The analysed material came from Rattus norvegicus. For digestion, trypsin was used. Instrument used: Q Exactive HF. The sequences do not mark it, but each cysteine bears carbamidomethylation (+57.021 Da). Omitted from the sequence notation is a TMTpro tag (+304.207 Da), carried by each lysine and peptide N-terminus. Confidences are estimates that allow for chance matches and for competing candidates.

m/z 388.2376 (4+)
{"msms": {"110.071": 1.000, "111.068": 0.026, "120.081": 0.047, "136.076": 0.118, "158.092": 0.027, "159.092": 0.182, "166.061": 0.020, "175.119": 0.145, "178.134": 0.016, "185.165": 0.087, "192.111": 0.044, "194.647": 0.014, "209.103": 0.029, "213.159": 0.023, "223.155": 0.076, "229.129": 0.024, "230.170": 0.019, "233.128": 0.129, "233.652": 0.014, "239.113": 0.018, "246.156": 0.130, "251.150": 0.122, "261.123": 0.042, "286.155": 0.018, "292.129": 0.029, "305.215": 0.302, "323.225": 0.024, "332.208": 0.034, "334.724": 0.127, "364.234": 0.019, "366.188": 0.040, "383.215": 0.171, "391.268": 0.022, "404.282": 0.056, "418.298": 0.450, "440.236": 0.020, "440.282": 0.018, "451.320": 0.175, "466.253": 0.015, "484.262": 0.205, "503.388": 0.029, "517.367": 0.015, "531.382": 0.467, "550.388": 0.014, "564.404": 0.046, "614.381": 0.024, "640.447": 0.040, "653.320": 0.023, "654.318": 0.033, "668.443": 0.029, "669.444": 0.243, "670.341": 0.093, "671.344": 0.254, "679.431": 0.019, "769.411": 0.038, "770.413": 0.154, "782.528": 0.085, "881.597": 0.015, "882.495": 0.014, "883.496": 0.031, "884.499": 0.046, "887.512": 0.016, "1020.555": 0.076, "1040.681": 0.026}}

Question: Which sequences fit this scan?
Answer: LLHLVWTHAR
ID confidence: confident

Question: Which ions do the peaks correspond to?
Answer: 110.071 = imm. H, 158.092 = y1-17, 159.092 = imm. W, 175.119 = y1, 185.165 = internal LV-28, 192.111 = y3^2, 209.103 = internal HA, 213.159 = internal LV, 223.155 = internal LH-28, 229.129 = y2-17, 239.113 = internal TH, 246.156 = y2, 251.150 = internal LH, 286.155 = internal VW, 305.215 = tag ion, 334.724 = b3^2, 364.234 = internal LHL, 366.188 = y3-17, 383.215 = y3, 391.268 = b4^2, 418.298 = b1, 466.253 = y4-18, 484.262 = y4, 503.388 = a2, 531.382 = b2, 640.447 = a3, 653.320 = y5-17, 668.443 = b3, 670.341 = y5, 769.411 = y6, 882.495 = y7

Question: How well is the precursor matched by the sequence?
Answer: Computed m/z 388.2376, giving 0.0 ppm error.

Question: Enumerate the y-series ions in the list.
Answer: y1, y2, y3, y4, y5, y6 and y7.